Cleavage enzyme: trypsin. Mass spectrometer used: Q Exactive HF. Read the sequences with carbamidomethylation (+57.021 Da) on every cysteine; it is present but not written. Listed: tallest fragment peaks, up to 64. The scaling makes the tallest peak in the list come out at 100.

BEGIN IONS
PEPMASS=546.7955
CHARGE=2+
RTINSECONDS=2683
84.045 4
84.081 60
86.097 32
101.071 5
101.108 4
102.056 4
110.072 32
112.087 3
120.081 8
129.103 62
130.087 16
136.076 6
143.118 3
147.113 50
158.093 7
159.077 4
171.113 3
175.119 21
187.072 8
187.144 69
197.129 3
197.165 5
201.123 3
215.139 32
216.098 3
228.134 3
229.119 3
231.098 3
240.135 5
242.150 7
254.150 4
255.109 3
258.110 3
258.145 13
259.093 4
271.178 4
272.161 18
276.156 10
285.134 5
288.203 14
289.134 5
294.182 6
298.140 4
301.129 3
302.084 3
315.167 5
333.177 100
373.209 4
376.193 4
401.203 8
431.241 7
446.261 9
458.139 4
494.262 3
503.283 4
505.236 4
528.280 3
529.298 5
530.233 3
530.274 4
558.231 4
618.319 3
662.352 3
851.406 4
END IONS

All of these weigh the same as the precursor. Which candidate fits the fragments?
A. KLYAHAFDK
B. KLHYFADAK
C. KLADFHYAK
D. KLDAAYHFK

D (KLDAAYHFK). Totals of matched b and y ions: 2 for A, 3 for B, 3 for C and 6 for D.

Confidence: confident, 98%
Identified fragments:
- 333.177: y5^2
- 129.103: y1-18
- 84.081: imm(K-17)
- 147.113: y1
- 86.097: imm(L/I)
- 110.072: imm(H)
- 130.087: y1-17
- 120.081: imm(F)
- 431.241: y3
- 136.076: imm(Y)
- 294.182: y2
- 101.108: a1
- 851.406: y7
- 662.352: b6
- 258.110: int(DAA)